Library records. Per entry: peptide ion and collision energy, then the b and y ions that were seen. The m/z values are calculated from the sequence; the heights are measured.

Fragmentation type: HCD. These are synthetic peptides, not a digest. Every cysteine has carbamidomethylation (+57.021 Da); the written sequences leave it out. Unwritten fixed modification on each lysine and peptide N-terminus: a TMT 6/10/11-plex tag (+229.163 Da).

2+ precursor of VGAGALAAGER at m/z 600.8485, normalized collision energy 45
<peaks>
175.119 : 100% y1
304.162 : 5% y2
329.239 : 27% b1
361.183 : 8% y3
386.260 : 16% b2
432.220 : 8% y4
457.297 : 9% b3
503.257 : 6% y5
514.319 : 26% b4
585.356 : 52% b5
616.341 : 3% y6
687.378 : 2% y7
698.440 : 23% b6
744.400 : 4% y8
769.477 : 11% b7
815.437 : 3% y9
840.514 : 3% b8
872.458 : 16% y10
897.536 : 2% b9
</peaks>

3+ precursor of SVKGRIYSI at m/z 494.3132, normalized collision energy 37
<peaks>
132.102 : 58% y1
219.134 : 100% y2
317.202 : 35% b1
382.197 : 12% y3
387.268 : 88% b3 2+
415.779 : 31% b4 2+
416.271 : 31% b2
533.335 : 15% y7 2+
550.371 : 4% b6 2+
582.869 : 31% y8 2+
631.903 : 4% b7 2+
708.404 : 12% y6
</peaks>

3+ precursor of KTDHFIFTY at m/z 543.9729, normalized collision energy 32
<peaks>
182.081 : 9% y1
283.129 : 11% y2
402.255 : 28% b3 2+
470.784 : 84% b4 2+
544.319 : 100% b5 2+
600.861 : 48% b6 2+
674.395 : 14% b7 2+
803.503 : 4% b3
940.562 : 2% b4
</peaks>

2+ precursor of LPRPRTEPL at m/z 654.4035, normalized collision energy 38
<peaks>
132.102 : 3% y1
229.155 : 59% y2
343.254 : 100% b1
425.285 : 23% b5 2+
475.809 : 8% b6 2+
483.280 : 25% y8 2+
540.330 : 94% b7 2+
588.856 : 15% b8 2+
596.408 : 10% b3
712.399 : 22% y6
965.553 : 29% y8
</peaks>

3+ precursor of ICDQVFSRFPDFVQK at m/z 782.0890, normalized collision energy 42
<peaks>
343.254 : 40% b1
376.276 : 73% y1
503.285 : 15% b2
504.334 : 51% y2
603.403 : 23% y3
618.312 : 100% b3
746.370 : 53% b4
750.471 : 53% y4
797.898 : 40% b11 2+
845.439 : 38% b5
863.978 : 13% y12 2+
865.498 : 8% y5
871.432 : 4% b12 2+
962.551 : 29% y6
992.507 : 12% b6
1001.506 : 8% y14 2+
1079.539 : 7% b7
1109.619 : 7% y7
</peaks>

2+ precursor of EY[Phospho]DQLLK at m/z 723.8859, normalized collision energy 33
<peaks>
359.213 : 26% b1
376.276 : 100% y1
489.360 : 38% y2
602.242 : 8% b2
602.444 : 17% y3
717.269 : 93% b3
730.502 : 65% y4
845.328 : 17% b4
845.529 : 7% y5
958.412 : 25% b5
1071.496 : 25% b6
1088.559 : 9% y6
</peaks>

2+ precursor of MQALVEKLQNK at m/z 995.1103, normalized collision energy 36
<peaks>
361.211 : 47% b1
376.276 : 43% y1
489.269 : 63% b2
560.306 : 72% b3
618.377 : 45% y3
673.390 : 64% b4
731.461 : 35% y4
772.459 : 61% b5
807.476 : 33% b10 2+
815.009 : 35% y10 2+
901.501 : 76% b6
1088.719 : 37% y5
1217.762 : 100% y6
1258.759 : 48% b7
1316.830 : 63% y7
1371.843 : 37% b8
1429.914 : 71% y8
1500.951 : 59% y9
1613.945 : 39% b10
1629.010 : 39% y10
</peaks>